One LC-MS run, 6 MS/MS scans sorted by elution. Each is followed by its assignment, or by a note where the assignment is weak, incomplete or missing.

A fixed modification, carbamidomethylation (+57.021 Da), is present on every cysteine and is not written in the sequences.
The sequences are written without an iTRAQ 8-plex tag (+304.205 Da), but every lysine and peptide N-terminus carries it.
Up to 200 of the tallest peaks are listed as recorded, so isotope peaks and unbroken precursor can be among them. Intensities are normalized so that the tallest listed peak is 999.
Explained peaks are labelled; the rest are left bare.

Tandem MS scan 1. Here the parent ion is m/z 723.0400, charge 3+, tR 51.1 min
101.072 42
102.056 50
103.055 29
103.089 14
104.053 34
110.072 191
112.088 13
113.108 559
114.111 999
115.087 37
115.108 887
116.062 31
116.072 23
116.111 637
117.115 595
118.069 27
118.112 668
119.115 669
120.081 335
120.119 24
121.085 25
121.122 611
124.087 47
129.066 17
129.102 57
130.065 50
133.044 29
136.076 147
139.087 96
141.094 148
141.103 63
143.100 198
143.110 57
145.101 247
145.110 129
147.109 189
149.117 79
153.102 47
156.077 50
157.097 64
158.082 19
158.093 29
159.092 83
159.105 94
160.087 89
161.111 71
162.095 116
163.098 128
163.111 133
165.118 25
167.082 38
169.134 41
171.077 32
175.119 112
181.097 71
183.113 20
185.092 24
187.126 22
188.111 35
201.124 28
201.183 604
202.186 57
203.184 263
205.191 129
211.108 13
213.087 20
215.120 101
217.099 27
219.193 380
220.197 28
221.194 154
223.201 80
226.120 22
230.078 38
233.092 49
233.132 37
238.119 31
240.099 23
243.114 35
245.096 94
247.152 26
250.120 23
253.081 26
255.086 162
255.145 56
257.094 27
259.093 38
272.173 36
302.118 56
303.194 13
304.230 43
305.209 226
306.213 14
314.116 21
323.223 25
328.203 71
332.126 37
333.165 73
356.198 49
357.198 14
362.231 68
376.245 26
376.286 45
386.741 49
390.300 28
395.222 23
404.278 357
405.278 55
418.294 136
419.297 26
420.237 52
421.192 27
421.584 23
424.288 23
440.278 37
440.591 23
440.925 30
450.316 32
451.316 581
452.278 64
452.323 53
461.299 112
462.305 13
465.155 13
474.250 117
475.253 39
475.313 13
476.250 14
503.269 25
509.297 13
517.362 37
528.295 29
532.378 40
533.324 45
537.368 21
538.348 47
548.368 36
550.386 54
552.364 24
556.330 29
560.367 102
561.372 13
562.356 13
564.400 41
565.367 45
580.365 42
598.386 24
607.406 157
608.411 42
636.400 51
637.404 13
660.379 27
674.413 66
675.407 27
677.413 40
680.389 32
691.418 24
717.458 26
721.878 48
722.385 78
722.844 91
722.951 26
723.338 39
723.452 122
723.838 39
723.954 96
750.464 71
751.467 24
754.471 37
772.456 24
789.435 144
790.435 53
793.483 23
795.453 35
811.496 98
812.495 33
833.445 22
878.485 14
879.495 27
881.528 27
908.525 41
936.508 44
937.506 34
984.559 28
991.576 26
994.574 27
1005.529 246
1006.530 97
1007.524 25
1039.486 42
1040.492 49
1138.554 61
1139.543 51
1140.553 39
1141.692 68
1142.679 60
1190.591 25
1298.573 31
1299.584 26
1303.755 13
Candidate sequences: no reliable match
Neutral mass: 2166.098 Da

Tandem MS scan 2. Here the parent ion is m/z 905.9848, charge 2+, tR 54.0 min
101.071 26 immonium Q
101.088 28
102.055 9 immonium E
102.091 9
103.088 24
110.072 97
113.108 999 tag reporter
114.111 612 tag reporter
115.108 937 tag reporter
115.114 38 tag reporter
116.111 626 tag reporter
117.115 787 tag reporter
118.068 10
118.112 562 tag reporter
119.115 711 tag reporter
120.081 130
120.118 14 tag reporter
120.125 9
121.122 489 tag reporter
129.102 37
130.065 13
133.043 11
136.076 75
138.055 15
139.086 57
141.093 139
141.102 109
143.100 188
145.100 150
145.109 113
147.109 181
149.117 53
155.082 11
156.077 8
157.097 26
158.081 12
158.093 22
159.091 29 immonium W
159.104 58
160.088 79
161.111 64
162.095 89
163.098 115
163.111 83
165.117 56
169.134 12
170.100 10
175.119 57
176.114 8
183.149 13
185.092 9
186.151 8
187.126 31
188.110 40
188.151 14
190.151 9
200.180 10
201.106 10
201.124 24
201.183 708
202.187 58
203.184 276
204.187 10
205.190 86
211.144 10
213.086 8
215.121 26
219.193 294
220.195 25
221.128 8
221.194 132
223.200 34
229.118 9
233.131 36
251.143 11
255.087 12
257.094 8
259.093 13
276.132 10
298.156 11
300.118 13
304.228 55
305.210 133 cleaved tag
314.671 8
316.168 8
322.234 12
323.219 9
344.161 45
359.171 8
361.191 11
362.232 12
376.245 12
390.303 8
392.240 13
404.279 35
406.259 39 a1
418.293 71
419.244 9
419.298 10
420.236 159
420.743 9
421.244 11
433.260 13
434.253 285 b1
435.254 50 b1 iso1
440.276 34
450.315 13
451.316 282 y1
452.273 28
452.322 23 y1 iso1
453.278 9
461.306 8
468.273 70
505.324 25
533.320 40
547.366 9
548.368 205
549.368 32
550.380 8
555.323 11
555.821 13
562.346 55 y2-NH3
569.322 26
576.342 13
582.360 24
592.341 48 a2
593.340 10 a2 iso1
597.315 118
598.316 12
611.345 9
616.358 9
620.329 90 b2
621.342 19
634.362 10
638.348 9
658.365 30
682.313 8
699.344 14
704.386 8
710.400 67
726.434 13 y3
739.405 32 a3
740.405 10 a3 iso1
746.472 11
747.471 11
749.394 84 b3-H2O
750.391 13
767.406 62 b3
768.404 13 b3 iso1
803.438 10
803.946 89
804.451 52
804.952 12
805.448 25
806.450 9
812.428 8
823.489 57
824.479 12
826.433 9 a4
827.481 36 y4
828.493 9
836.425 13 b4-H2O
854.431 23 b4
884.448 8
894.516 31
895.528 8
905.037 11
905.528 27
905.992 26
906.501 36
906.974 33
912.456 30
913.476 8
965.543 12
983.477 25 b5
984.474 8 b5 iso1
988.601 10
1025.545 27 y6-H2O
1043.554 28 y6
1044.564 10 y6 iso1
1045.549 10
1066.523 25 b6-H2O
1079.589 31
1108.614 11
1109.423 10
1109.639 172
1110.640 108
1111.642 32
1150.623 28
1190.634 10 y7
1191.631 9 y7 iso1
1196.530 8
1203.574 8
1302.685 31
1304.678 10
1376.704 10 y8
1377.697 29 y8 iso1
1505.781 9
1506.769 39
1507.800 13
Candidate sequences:
1. EWFSETFQK with an M+1 precursor: confident
PTMs: only the fixed ones
Formula: C71[13C]14H124N18[15N]2O23
Neutral mass: 1809.955 Da (M+1 peak)

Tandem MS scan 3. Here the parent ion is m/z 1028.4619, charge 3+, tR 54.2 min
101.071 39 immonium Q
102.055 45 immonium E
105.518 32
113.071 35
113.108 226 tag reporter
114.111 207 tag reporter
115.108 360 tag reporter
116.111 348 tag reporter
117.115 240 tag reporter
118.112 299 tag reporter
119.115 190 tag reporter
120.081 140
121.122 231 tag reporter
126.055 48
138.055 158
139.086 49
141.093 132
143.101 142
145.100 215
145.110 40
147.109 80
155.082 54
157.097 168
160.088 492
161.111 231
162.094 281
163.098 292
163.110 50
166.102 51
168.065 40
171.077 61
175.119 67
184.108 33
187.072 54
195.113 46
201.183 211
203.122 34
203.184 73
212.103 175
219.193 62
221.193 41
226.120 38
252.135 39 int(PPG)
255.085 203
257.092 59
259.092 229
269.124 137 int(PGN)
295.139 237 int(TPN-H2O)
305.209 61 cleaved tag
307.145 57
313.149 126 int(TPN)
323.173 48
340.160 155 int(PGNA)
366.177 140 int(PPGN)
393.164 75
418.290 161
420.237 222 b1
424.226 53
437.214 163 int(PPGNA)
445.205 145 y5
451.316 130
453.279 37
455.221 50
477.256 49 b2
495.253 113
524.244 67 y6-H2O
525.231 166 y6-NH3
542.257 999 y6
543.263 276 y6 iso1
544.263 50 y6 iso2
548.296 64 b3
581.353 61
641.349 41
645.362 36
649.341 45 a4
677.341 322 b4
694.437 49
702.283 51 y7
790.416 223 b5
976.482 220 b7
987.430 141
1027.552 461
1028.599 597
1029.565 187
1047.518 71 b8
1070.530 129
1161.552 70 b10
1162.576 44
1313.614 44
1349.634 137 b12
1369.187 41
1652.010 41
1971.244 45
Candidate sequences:
1. DGAELGEAGGSTPNTVTMEMQCPPGNAS with an M+1 precursor: probable
PTMs: only the fixed ones
Formula: C117[13C]7H200N35[15N]O49S3
Neutral mass: 3082.364 Da (M+1 peak)

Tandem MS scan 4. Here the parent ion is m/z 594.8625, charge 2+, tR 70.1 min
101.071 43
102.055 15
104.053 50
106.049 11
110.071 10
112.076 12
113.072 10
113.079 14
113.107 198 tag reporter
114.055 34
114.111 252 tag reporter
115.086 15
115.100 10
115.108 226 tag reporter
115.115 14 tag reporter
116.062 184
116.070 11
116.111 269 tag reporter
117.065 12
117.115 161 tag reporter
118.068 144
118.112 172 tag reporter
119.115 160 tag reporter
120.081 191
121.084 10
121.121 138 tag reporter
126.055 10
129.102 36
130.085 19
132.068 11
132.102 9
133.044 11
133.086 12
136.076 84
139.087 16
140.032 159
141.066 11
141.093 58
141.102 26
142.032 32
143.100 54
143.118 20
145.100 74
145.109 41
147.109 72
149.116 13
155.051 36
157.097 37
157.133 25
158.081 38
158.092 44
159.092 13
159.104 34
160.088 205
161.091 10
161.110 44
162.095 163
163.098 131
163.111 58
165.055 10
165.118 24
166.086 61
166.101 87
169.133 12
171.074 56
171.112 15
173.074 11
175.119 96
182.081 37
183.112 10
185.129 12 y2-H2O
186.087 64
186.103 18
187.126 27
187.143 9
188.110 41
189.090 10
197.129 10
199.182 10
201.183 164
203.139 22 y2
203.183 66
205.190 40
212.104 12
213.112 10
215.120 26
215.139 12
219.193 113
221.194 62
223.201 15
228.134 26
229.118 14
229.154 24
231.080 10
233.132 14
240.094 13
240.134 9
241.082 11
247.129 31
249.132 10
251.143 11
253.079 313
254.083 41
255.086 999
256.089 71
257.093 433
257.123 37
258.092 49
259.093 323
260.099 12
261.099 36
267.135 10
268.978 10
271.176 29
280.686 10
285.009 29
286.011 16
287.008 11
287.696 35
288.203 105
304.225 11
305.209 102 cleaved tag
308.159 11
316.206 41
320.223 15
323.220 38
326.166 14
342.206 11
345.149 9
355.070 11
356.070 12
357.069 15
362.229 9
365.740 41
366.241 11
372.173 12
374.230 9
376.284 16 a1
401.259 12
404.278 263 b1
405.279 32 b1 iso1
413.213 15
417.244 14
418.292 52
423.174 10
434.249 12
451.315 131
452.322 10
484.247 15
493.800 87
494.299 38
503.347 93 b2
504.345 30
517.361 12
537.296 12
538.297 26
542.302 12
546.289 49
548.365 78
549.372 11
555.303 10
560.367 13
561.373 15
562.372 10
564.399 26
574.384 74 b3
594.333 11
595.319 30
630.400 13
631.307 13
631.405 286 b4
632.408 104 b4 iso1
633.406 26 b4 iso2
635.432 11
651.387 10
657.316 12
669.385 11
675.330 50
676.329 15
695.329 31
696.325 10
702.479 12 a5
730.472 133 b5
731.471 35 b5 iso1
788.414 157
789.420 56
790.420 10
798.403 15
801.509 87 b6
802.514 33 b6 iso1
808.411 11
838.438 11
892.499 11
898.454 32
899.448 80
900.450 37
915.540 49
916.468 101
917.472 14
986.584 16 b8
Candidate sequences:
1. VVAGVANALA: probable
PTMs: only the fixed ones
Formula: C46[13C]7H93N14[15N]O15
Neutral mass: 1187.710 Da

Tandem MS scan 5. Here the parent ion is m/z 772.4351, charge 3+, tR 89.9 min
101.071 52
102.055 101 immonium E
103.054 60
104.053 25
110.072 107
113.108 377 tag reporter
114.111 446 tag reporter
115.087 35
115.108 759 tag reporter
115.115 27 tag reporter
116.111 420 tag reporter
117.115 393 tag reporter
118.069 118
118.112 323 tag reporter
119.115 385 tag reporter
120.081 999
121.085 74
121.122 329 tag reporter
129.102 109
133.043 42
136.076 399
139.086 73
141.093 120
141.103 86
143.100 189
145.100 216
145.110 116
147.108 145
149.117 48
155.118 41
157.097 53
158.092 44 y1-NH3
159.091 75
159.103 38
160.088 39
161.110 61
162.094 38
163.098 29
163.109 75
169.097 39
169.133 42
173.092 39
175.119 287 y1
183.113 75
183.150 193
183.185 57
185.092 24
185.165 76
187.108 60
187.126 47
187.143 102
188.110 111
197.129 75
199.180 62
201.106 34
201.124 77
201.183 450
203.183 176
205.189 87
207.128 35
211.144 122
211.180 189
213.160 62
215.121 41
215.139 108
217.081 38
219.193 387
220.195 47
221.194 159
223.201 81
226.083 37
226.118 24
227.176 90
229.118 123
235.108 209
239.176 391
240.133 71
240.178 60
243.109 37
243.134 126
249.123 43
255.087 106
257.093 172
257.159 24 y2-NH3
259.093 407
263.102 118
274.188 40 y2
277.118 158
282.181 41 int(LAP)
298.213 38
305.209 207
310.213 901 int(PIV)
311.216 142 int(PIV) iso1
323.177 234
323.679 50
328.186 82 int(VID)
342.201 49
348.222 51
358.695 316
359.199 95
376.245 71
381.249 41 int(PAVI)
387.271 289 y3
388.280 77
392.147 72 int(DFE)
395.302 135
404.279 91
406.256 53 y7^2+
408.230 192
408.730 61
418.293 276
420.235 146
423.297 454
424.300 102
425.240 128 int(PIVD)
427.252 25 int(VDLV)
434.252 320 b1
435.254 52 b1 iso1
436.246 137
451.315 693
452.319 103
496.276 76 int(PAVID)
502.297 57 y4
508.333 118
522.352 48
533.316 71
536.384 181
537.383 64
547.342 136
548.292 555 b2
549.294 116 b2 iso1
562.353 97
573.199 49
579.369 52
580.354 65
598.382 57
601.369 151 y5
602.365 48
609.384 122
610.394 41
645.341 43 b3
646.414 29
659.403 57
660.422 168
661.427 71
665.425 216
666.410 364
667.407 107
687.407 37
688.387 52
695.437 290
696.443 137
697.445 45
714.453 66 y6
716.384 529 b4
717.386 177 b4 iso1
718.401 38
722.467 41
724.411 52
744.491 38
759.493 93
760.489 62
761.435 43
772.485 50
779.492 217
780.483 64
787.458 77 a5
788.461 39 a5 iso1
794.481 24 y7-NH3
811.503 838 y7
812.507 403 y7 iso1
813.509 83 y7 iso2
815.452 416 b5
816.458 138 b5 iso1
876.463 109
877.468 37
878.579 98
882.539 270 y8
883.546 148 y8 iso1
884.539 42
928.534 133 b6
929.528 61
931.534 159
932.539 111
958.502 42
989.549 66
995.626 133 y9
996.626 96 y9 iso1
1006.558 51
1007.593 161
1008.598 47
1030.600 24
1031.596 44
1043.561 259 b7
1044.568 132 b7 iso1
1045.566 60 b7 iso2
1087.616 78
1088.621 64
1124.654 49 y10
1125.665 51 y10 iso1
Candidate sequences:
1. ENPAVIDFELAPIVDLVR with an M+1 precursor: confident
PTMs: only the fixed ones
Formula: C99[13C]7H172N25[15N]O31
Neutral mass: 2314.283 Da (M+1 peak)

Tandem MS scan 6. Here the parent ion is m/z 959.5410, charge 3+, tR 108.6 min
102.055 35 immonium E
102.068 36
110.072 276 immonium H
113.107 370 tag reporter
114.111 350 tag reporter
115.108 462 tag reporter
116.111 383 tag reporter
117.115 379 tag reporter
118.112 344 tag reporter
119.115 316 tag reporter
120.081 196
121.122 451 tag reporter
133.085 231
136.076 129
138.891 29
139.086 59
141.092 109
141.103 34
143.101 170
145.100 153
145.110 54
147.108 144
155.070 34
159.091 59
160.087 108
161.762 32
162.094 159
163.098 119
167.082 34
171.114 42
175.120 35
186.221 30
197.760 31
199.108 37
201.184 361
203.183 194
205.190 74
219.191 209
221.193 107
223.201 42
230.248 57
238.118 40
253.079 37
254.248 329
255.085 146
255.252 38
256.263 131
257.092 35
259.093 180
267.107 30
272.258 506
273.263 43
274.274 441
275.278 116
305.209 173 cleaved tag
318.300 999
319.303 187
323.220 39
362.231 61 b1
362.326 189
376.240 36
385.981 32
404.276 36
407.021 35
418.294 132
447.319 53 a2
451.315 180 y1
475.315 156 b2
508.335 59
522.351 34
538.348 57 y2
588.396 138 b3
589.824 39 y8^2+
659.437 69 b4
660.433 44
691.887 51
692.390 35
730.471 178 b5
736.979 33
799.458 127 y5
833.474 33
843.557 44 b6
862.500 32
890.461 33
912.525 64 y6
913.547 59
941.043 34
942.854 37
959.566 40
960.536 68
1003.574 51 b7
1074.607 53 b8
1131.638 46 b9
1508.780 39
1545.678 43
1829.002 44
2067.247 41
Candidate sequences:
1. GLIAAICAGPTALLAHEIGFGSK with an M+1 precursor: confident
PTMs: only the fixed ones
Formula: C116[13C]14H215N33[15N]2O35S
Neutral mass: 2875.601 Da (M+1 peak)

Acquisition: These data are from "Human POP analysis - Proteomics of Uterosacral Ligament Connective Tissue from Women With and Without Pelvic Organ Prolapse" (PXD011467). Sample: Homo sapiens. Conditions of this sample: material: uterosacral ligament connective tissue. Enzymatic digestion was performed using trypsin. The peptides were measured on Q Exactive.